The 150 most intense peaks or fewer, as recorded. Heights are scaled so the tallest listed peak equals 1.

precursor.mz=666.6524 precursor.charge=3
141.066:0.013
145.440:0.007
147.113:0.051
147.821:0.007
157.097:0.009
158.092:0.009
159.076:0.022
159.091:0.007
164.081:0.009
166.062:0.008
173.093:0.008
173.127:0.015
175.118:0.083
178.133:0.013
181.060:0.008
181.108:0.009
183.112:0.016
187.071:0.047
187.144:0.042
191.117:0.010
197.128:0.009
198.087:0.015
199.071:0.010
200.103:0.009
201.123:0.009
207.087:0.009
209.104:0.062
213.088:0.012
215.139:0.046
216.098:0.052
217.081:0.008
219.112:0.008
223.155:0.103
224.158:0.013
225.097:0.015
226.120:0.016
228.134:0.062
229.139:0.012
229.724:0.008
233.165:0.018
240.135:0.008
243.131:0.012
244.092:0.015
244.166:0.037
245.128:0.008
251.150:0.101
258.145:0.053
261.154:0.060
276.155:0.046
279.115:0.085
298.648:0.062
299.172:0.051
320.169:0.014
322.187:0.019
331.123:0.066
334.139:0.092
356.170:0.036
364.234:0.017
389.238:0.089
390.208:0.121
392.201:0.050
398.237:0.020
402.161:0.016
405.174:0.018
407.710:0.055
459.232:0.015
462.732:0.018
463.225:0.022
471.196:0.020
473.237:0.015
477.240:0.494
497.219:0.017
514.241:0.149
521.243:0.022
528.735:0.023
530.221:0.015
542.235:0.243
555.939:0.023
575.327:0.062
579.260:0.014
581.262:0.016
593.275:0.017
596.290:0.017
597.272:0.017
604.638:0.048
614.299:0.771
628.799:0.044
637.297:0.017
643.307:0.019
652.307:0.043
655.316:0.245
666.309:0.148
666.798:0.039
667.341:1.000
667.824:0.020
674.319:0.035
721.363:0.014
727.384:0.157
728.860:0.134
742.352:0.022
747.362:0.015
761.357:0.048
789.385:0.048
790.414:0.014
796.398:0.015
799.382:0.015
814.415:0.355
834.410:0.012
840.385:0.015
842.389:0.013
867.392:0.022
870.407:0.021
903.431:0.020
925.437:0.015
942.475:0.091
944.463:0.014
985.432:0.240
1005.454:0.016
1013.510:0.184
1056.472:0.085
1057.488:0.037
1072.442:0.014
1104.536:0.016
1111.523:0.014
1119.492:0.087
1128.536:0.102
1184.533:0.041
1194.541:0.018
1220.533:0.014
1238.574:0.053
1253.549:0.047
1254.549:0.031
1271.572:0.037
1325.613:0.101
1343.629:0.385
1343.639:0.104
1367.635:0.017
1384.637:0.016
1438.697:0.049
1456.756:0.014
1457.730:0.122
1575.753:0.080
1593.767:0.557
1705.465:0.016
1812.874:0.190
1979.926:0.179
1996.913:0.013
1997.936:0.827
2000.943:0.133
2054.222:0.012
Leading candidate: ADFAHISQDAQSLHSGASR - 0.99
PTMs: none
Chemical formula: C83H128N28O30
Theoretical neutral mass: 1996.9351 Da
Precursor mass error: +0.1 ppm
Explained intensity: 65%
Backbone bonds with an ion: 15 of 18
Protein match: Serine/threonine-protein kinase/endoribonuclease IRE2 (ERN2, Q76MJ5)
Neutral mass: 1996.935 Da
Cleavage: one end was not made by the enzyme
Residues the ladder does not order: A1-D2, G16-S18
Annotated peaks: 175.118 = y1; 390.208 = y4; 477.240 = y5; 614.299 = y6; 727.384 = y7; 814.415 = y8; 407.710 = y8++; 942.475 = y9; 1013.510 = y10; 1128.536 = y11; 628.799 = y12++; 1343.629 = y13; 728.860 = y14++; 1593.767 = y15; 187.071 = b2; 334.139 = b3; 405.174 = b4; 542.235 = b5; 655.316 = b6; 742.352 = b7; 870.407 = b8; 985.432 = b9; 1056.472 = b10; 528.735 = b10++; 1184.533 = b11; 1271.572 = b12; 1384.637 = b13; 761.357 = b14++; 158.092 = y1-NH3; 459.232 = y5-H2O; 596.290 = y6-H2O; 597.272 = y6-NH3; 298.648 = y6-H2O++; 796.398 = y8-H2O; 925.437 = y9-NH3; 462.732 = y9-H2O++; 463.225 = y9-NH3++; 1238.574 = y12-H2O; 1325.613 = y13-H2O; 1438.697 = y14-H2O; 1575.753 = y15-H2O; 1253.549 = b12-H2O; 159.076 = a2; 514.241 = a5; 1997.936 = prec; 173.127 = internal IS-CO; 181.108 = internal AH-CO; 183.112 = internal IS-H2O; 191.117 = internal FA-CO; 198.087 = internal SQ-H2O; 200.103 = internal AQ; 201.123 = internal IS; 207.087 = internal HS-H2O; 209.104 = internal AH; 216.098 = internal SQ; 219.112 = internal FA; 223.155 = internal HI-CO; 225.097 = internal HS; 244.092 = internal QD; 251.150 = internal HI; 322.187 = internal AHI; 331.123 = internal SQD; 356.170 = internal FAH; 402.161 = internal SQDA; 471.196 = internal DFAH; 224.158 = internal HI-CO isotope; 1254.549 = b12-H2O isotope

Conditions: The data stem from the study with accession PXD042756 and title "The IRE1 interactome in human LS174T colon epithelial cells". Origin (species): Homo sapiens. Recorded for this sample: strain: LS174T; material: colon epithelial cell line. Protease used: trypsin. MS/MS acquired on Q Exactive. Multiply charged fragments may be listed at their singly charged m/z, since the data were charge-deconvoluted.